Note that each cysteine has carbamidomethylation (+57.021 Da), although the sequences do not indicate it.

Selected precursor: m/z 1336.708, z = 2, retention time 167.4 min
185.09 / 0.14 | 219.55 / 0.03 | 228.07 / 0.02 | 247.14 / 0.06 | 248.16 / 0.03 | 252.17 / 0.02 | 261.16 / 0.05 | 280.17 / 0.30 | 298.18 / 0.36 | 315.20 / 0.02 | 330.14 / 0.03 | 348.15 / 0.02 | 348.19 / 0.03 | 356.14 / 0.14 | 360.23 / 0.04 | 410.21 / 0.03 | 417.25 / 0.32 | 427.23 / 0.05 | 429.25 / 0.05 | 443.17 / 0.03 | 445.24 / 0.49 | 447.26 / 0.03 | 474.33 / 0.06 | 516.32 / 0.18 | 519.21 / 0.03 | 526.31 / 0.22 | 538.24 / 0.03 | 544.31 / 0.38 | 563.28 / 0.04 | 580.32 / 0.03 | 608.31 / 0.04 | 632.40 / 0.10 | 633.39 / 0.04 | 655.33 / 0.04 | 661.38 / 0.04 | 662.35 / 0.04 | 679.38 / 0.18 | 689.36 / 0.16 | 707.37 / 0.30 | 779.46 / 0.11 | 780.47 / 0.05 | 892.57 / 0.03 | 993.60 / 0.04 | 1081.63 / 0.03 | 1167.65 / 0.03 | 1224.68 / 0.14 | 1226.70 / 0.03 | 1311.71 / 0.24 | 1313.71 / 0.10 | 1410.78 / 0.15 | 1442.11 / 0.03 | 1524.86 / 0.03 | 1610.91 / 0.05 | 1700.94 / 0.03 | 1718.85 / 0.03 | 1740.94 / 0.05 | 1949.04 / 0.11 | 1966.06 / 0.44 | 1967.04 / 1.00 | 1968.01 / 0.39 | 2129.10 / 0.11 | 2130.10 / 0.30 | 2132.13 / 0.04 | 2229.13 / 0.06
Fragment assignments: 248.16 -> y2 +TK, 474.33 -> y4 +LL, 632.40 -> y6 +SA, 779.46 -> y7 +F, 993.60 -> y9 +TL, 1167.65 -> y11 +SS, 1224.68 -> y12 +G, 1311.71 -> y13 +S, 1410.78 -> y14 +V, 1610.91 -> y16 +SL, 1966.06 -> y19 +PEE, 2129.10 -> y20 +Y, 185.09 -> b2 +PS, 298.18 -> b3 +L, 445.24 -> b4 +F, 544.31 -> b5 +V, 707.37 -> b6 +Y, 280.17 -> b3-H2O, 427.23 -> b4-H2O, 526.31 -> b5-H2O, 689.36 -> b6-H2O, 417.25 -> a4, 516.32 -> a5, 679.38 -> a6, 247.14 -> FV internal, 261.16 -> LF internal, 348.19 -> SLF internal, 356.14 -> PEE internal, 360.23 -> LFV internal, 410.21 -> FVY internal, 519.21 -> YPEE internal, 655.33 -> PEESLV internal
ID: PSLFVYPEESLVSGSSTLFSALLTK
How sure: confident, 99%
Chemical formula: C124H194N26O39
Monoisotopic mass: 2671.3997 Da
Intensity explained: 64%
Cleavages seen: 15 of 24
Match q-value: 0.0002
Species: Mus musculus
Measured neutral mass: 2671.401 Da

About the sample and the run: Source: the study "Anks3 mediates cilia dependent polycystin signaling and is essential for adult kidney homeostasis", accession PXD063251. Species sampled: Mus musculus. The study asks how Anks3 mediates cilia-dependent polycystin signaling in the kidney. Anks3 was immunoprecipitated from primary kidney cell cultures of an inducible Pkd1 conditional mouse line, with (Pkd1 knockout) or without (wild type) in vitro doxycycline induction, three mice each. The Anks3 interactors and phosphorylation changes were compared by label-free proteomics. Sample details: strain: Pkd1 flox/flox; Pax8rtTA; TetOCre; material: primary kidney cell culture; extract: anti-Anks3 immunoprecipitate, 75 kDa gel band. Digestion was done with trypsin. The instrument was Q Exactive Plus.